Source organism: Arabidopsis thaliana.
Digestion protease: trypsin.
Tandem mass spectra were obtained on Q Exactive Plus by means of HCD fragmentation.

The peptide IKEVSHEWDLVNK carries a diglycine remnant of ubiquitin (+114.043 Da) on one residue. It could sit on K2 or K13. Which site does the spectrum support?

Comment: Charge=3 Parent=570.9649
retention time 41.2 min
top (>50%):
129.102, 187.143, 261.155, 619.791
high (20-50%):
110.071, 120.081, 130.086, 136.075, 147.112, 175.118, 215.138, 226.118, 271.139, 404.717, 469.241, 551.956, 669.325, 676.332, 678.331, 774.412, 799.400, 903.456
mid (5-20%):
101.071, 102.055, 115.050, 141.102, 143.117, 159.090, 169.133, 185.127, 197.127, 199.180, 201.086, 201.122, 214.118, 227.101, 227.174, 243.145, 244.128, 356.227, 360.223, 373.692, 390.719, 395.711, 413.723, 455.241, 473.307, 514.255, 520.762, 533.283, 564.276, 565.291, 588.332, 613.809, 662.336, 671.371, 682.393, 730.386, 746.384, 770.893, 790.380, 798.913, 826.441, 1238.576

Answer: K2 (IK[+114.0429]EVSHEWDLVNK). Checked against y1 at 147.112, b9(2+) at 619.791 and y11(2+) at 678.331: K2 fits, no fit for K13.

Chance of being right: 0.99
Explained peaks: 102.055 is Imm-E, 110.071 is Imm-H, 129.102 is y1-H2O, 130.086 is y1-NH3, 147.112 is y1, 159.090 is Imm-W, 214.118 is internal VN, 243.145 is y2-H2O, 244.128 is y2-NH3, 261.155 is y2, 356.227 is b2, 360.223 is y3, 395.711 is b6-H2O(2+), 404.717 is b6(2+), 469.241 is b7(2+), 473.307 is y4, 520.762 is y8(2+), 564.276 is y9(2+), 565.291 is precursor-NH3(3+), 588.332 is y5, 613.809 is y10(2+), 619.791 is b9(2+), 669.325 is y11-H2O(2+), 671.371 is b5, 676.332 is b10(2+), 678.331 is y11(2+), 774.412 is y6, 799.400 is y12(2+), 903.456 is y7, 1238.576 is b9